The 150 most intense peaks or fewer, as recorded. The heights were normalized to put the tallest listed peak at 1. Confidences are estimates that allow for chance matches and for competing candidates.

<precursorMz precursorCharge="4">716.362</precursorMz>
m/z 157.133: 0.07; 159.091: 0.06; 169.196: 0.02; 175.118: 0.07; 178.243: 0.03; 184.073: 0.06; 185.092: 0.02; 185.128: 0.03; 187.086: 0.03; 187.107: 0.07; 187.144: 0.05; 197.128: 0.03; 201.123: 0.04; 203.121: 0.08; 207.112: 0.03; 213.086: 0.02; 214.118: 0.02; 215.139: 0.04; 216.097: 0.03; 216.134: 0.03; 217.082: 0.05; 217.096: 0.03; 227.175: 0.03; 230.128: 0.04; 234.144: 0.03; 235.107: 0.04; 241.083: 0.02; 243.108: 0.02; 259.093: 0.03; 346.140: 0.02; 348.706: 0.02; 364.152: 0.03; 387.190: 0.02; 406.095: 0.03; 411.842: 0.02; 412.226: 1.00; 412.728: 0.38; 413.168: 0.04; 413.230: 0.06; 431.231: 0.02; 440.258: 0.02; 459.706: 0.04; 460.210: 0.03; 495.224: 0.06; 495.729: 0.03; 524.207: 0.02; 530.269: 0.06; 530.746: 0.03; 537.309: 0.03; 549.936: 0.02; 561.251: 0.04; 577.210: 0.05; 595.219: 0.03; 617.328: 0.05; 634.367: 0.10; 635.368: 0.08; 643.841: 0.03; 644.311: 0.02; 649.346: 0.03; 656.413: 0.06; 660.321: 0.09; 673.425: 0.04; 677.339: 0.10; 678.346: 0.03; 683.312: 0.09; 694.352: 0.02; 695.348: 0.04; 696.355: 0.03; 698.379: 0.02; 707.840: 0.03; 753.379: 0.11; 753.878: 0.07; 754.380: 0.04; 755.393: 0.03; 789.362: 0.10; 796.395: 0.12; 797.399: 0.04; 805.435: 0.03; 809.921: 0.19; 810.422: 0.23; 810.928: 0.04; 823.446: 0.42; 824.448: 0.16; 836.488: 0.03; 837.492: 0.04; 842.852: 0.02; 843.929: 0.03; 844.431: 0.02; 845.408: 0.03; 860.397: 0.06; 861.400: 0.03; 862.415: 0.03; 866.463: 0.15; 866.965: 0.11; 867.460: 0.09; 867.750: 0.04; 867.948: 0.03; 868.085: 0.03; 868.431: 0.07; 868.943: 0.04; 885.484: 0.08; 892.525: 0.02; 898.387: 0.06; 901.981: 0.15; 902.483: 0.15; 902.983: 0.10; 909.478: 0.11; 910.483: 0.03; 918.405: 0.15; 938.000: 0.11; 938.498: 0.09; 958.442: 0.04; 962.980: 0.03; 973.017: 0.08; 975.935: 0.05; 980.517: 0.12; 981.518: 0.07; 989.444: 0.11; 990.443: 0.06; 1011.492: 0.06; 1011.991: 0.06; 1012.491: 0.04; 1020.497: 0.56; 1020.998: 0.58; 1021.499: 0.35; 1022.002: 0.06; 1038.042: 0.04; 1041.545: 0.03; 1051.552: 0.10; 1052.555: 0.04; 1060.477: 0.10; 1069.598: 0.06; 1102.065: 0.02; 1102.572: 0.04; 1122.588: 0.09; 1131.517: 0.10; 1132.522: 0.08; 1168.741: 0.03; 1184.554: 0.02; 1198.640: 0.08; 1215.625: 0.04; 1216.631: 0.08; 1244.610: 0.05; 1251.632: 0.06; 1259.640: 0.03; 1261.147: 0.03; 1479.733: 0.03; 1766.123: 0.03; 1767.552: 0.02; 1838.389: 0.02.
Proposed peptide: KSESEVEEAAAIIAQRPDN(deam)PREFFK
Est. probability: 99%
Modifications: deamidation on N19 | Calculated monoisotopic mass: 2861.4196 Da | Cleavages seen: 13 of 24 | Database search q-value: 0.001 | Protein: Drebrin (DBN1, Q16643) | Location: 271-295 | Taxon: Homo sapiens | Order taken from the database: K1-S2, S4-E5, A14-D18, P20-K25
Matched peaks: internal AI-CO at 157.133, internal PD-CO at 185.092, internal AI at 185.128, internal PD at 213.086, internal AAA at 214.118, b2 at 216.134, internal SE at 217.082, internal II at 227.175, internal EE-H2O at 241.083, internal EE at 259.093, y6^2 at 412.226, y6^2 isotope at 412.728, y6^2 2nd isotope at 413.230, b8^2 at 459.706, b8^2 isotope at 460.210, b9^2 at 495.224, b9^2 isotope at 495.729, internal PREF at 530.269, b10^2 at 530.746, b5 at 561.251, b6 at 660.321, internal PREFF at 677.339, internal PREFF isotope at 678.346, y12^2 at 753.379, y12^2 isotope at 753.878, y12^2 2nd isotope at 754.380, b7 at 789.362, y6-H2O at 805.435, y13^2 at 809.921, y13^2 isotope at 810.422, y13^2 2nd isotope at 810.928, y6 at 823.446, y6 isotope at 824.448, y14^2 at 866.463, y14^2 isotope at 866.965, y14^2 2nd isotope at 867.460, y15^2 at 901.981, y15^2 isotope at 902.483, y15^2 2nd isotope at 902.983, b8 at 918.405, b18^2 at 962.980, y17^2 at 973.017, b9 at 989.444, b9 isotope at 990.443, b19-H2O^2 at 1011.492, b19-H2O^2 isotope at 1011.991, b19-H2O^2 2nd isotope at 1012.491, b19^2 at 1020.497, b19^2 isotope at 1020.998, b19^2 2nd isotope at 1021.499, b19^2 3rd isotope at 1022.002, b10 at 1060.477, y19^2 at 1102.065, y19^2 isotope at 1102.572, b11 at 1131.517, b11 isotope at 1132.522, b12 at 1244.610, y22^2 at 1259.640

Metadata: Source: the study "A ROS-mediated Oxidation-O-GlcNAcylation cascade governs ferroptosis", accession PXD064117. organism=Homo sapiens. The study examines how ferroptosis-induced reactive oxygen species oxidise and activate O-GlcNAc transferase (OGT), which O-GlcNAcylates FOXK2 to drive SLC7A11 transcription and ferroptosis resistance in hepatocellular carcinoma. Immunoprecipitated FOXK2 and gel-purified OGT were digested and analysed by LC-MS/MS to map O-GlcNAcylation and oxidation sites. Sample conditions: material: gel band of OGT protein; extract: SDS-PAGE in-gel trypsin digest. The enzyme used for digestion was trypsin. Mass spectrometer Orbitrap Fusion Lumos, fragmentation HCD.